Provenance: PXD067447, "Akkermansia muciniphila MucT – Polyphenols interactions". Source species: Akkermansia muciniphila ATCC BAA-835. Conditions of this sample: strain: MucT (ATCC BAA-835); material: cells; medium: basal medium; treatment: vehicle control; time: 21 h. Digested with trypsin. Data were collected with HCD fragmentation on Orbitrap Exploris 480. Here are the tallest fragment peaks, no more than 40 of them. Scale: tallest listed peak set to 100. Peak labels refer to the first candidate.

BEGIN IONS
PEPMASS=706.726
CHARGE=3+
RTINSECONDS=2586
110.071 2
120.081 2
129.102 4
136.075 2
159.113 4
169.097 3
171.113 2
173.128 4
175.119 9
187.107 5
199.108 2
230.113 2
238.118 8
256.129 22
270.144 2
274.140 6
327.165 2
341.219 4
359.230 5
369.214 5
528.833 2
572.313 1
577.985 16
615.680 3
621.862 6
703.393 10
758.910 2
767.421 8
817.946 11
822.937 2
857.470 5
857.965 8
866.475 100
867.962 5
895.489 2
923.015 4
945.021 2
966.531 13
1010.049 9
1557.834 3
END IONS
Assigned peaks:
imm. Y	136.075
a2	159.113
b2-H2O	169.097
internal PT-CO	171.113
y1	175.119
b2	187.107
internal PT	199.108
internal TQ	230.113
b3-H2O	256.129
b3	274.140
internal PTQ	327.165
b4-H2O	369.214
y9²⁺	528.833
y16³⁺	615.680
y11²⁺	621.862
y12²⁺	703.393
y13-NH3²⁺	758.910
y13²⁺	767.421
y14²⁺	817.946
y15-H2O²⁺	857.470
y15-NH3²⁺	857.965
y15²⁺	866.475
y16²⁺	923.015
y17²⁺	966.531
y18²⁺	1010.049
Candidates:
- VSSLPTQYGESVVLRVLDR, probability 99%
Modified residues: none | Explained intensity: 80% | Protein: Type II secretion system protein E (Amuc_1585, B2ULL8) | Position in protein: 260-278 | Protein's organism: Akkermansia muciniphila | Observed mass: 2117.156 Da